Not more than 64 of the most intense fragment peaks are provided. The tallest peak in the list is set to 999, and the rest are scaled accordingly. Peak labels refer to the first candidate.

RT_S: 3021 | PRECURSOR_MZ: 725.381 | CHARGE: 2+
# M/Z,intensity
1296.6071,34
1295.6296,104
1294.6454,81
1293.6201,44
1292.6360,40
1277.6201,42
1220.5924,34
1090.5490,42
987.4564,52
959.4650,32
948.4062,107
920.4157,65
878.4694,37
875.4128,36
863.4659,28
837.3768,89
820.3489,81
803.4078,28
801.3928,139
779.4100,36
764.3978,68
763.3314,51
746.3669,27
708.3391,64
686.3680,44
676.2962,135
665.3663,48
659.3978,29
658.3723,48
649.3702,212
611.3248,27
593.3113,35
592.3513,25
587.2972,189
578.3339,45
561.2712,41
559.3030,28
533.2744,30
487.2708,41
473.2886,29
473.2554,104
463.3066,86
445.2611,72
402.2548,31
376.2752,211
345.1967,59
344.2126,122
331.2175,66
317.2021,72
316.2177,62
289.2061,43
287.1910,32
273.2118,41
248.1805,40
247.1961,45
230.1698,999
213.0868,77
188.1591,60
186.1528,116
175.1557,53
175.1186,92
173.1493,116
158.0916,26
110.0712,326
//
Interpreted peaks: tag ion = 230.17; a1 = 316.22; b1 = 344.21; y1 = 376.28; a2 = 445.26; y2 = 463.31; b2 = 473.26; a3 = 559.30; b3 = 587.30; y3 = 592.35; y4 = 649.37; a4 = 658.37; b4 = 686.37; y5 = 764.40; b5 = 801.39; y6 = 863.47; a7 = 959.47; b7 = 987.46
Peptide: (tmt)-NENVN(deam)GESK(tmt)
How sure: 99%
Modifications: a TMT 6/10/11-plex tag on the N-terminus, deamidation on N5 and a TMT 6/10/11-plex tag on K9
Protein match: Nucleosome-remodeling factor subunit BPTF (BPTF, Q12830)
Location: 1698-1706
Measured neutral mass: 1448.747 Da

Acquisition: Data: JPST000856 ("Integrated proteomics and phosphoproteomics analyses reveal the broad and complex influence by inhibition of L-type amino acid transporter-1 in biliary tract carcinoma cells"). This sample is of Homo sapiens origin. Experimental condition: strain: KKU-055; material: biliary tract cancer cells; extract: whole proteome. The digest was prepared with trypsin. Recorded on Q Exactive.